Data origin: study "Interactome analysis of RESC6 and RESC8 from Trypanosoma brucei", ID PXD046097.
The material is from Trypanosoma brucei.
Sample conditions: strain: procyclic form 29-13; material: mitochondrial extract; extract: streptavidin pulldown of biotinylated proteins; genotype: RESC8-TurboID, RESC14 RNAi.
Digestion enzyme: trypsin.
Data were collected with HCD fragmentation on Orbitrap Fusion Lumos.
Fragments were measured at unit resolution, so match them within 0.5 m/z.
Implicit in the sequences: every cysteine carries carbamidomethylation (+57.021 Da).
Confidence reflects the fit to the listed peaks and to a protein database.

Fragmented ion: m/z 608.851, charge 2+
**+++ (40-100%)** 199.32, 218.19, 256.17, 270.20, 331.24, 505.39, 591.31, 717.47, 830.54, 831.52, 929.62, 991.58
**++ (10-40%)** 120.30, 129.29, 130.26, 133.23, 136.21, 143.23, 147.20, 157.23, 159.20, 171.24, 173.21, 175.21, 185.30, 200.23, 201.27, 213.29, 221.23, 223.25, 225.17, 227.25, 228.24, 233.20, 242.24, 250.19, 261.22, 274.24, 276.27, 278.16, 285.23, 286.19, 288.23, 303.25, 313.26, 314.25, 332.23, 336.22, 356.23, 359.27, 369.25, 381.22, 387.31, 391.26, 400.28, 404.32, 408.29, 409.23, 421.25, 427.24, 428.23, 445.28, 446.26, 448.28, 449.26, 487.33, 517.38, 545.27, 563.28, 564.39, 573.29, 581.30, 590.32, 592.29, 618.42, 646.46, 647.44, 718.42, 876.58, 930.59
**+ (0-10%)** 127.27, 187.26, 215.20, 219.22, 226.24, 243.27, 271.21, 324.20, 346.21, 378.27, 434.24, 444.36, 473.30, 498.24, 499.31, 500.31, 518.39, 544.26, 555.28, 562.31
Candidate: SSIVLAELQTR - very high, 99%
Mods: none
Theoretical neutral mass: 1215.6823 Da
Cleavages seen: 7 of 10
From protein: Flagellar attachment zone protein 1 conserved domain-containing protein (TB927.1.4310, Q4GYE7)
Species: Trypanosoma brucei
Neutral mass: 1215.687 Da
Identified fragments:
m/z 147.20: a2
m/z 157.23: y1-H2O or b2-H2O
m/z 175.21: y1 or b2
m/z 270.20: b3-H2O
m/z 276.27: y2
m/z 288.23: b3
m/z 359.27: a4 or y6²⁺
m/z 369.25: b4-H2O
m/z 387.31: b4
m/z 404.32: y3
m/z 517.38: y4
m/z 518.39: y4 M+1
m/z 646.46: y5
m/z 647.44: y5 M+1
m/z 717.47: y6
m/z 718.42: y6 M+1
m/z 830.54: y7
m/z 831.52: y7 M+1
m/z 929.62: y8
m/z 930.59: y8 M+1